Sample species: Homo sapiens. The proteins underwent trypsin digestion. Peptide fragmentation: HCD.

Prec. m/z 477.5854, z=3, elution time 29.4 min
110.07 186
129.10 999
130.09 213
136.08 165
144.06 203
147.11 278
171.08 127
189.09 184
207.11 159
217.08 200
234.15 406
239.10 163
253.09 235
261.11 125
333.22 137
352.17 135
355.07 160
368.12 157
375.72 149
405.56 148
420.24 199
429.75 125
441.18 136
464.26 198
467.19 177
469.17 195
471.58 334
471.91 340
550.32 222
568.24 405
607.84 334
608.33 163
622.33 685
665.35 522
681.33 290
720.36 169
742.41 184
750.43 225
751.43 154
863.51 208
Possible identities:
* TDDHVIKGTMVSK - 99%
PTMs: none
Chemical formula: C60H103N17O21S
Error: +7.6 ppm
Explained intensity: 76%
Measured neutral mass: 1429.734 Da
Marked peaks: 110.07 imm(H); 129.10 y1-H2O; 130.09 y1-NH3; 147.11 y1; 189.09 a2; 217.08 b2; 234.15 y2; 253.09 int. DH; 333.22 y3; 352.17 int. DHV; 368.12 int. DDH; 375.72 y7^2; 405.56 y11^3; 441.18 a4; 464.26 y4; 467.19 int. DDHV; 469.17 b4; 471.58 precursor-H2O^3; 471.91 precursor-NH3^3; 550.32 y10^2; 568.24 b5; 607.84 y11^2; 622.33 y6; 665.35 y12^2; 681.33 b6; 863.51 y8